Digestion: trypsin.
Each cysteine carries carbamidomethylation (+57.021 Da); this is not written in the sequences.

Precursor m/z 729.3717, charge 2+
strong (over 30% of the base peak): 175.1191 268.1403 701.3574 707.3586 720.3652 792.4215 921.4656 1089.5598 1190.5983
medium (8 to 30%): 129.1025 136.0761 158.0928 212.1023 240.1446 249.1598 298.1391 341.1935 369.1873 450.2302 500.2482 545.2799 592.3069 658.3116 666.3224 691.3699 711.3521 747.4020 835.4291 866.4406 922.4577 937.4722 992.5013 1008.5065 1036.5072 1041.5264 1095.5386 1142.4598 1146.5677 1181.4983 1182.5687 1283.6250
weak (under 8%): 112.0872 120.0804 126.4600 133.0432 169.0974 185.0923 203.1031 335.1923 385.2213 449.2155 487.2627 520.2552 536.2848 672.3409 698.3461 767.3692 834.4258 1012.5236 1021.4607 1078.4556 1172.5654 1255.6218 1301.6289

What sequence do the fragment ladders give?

Since the precursor at m/z 729.3717 has charge 2+, its neutral mass is 1456.729 Da.

y series, read from the C-terminus, beginning at water plus a proton (19.018):
y1 175.1191: +156.1013 = R
y 450.2302: +275.1111 = a gap that may be F + Q, or K + M(+15.99), or M(+15.99) + Q (this step gives no order)
y 592.3069: +142.0767 = a mass that would fit A + A
y 691.3699: +99.0630 = V
y 792.4215: +101.0516 = T
y 921.4656: +129.0441 = E
y 992.5013: +71.0357 = A
y 1089.5598: +97.0585 = P
y 1190.5983: +101.0385 = T
What remains between the final y ion and the whole peptide (MH+)? 267.14 = a gap (residues unknown)

b ions, from the N-terminus, starting at a proton (1.007):
b 268.1403: +267.1330 = a gap (residues unknown)
b 369.1873: +101.0470 = T
b 666.3224: +297.1351 = a gap (residues unknown)
b 767.3692: +101.0468 = T
b 866.4406: +99.0714 = V
b 937.4722: +71.0316 = A
b 1008.5065: +71.0343 = A
b 1095.5386: +87.0321 = S
b 1182.5687: +87.0301 = S
b 1283.6250: +101.0563 = T
MH+ - H2O - last b ion: 156.10 = R

That gives (267.1330 Da)TPAETVAASSTR; these steps do not settle the rest.

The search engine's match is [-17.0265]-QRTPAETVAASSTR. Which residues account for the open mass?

267.1330 Da is [-17.0265]-QR, whose residues add up to 267.133.
Its calculated mass is 1456.727 Da, and the precursor gives 1456.729.

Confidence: 99%
Ion assignments: imm R-NH3 (112.0872) | y1-NH3 (158.0928) | internal PA (169.0974) | y1 (175.1191) | a2 (240.1446) | b2 (268.1403) | internal PAE (298.1391) | a3 (341.1935) | b3 (369.1873) | b4-NH3 (449.2155) | y4 (450.2302) | b5-NH3 (520.2552) | y11++ (545.2799) | y6 (592.3069) | b6 (666.3224) | y7 (691.3699) | precursor-H2O++ (720.3652) | b7 (767.3692) | y8 (792.4215) | b8 (866.4406) | y9 (921.4656) | b9 (937.4722) | y10 (992.5013) | b10 (1008.5065) | y11 (1089.5598) | b11 (1095.5386) | b12 (1182.5687) | y12 (1190.5983) | a13 (1255.6218) | b13 (1283.6250)